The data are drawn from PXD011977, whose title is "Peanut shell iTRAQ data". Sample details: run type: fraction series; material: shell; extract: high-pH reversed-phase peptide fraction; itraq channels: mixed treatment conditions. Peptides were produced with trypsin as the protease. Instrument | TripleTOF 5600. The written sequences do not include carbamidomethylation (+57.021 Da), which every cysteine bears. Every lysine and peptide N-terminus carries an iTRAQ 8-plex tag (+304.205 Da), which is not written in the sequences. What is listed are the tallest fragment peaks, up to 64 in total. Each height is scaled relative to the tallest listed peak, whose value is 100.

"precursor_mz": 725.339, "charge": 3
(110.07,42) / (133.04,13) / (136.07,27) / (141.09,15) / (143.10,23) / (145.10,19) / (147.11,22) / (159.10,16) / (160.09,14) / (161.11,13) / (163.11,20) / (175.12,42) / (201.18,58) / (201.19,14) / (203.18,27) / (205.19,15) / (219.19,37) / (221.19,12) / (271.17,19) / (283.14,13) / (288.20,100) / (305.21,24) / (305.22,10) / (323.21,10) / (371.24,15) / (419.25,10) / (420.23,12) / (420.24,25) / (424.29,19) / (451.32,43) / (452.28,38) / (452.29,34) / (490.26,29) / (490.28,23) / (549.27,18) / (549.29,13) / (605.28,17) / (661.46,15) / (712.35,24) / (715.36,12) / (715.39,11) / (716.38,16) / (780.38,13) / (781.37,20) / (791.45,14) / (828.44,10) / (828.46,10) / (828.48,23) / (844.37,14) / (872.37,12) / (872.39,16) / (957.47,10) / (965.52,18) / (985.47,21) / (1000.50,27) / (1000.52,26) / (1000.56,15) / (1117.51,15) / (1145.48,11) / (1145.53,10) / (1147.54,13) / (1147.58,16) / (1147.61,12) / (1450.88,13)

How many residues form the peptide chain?
Its length is 15 residues.

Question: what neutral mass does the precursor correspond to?
2172.995 Da, where the mass equals 3 times (m/z − 1.00728).

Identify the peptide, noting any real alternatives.
DEYCLCHLATGDM(+15.99)LR
Est. probability: 90%
Could also be: DEYCLCH(+15.99)LATGDMLR (confidence 10%)
These differ only in where the modification sits.

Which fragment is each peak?
175.12 -> y1, 288.20 -> y2, 420.24 -> b1, 549.29 -> b2, 712.35 -> b3, 872.37 -> b4, 985.47 -> b5, 1145.48 -> b6, 271.17 -> y2-NH3, 371.24 -> y3-CH4SO, 828.46 -> y8-CH4SO, 965.52 -> y9-CH4SO, 957.47 -> a5, 110.07 -> immonium H, 133.04 -> immonium C(cam), 136.07 -> immonium Y

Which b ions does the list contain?
b1, b2, b3, b4, b5 and b6.

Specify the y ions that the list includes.
y1 and y2.